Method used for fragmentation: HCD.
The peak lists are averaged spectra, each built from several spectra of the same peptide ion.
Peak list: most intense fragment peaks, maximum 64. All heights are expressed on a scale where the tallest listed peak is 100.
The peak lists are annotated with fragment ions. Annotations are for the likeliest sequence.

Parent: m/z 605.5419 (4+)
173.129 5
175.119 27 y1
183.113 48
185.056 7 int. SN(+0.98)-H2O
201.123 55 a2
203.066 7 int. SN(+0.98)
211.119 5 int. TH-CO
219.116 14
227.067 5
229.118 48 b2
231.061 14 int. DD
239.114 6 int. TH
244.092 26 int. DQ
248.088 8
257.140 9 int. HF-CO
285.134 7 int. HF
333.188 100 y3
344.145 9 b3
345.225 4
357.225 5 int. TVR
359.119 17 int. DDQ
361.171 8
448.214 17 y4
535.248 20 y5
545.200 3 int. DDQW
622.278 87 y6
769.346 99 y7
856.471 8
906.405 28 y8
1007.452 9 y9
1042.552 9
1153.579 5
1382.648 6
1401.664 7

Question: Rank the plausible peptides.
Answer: LDDQWTVRPGMLTHFSSN(+0.98)GTR
Confidence in the match: almost certain, 99%
Not ruled out: nothing close

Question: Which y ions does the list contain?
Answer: y1, y3, y4, y5, y6, y7, y8 and y9.

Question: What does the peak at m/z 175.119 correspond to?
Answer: The annotation at m/z 175.119 is y1, which stands for the last residue (R), charge 1+.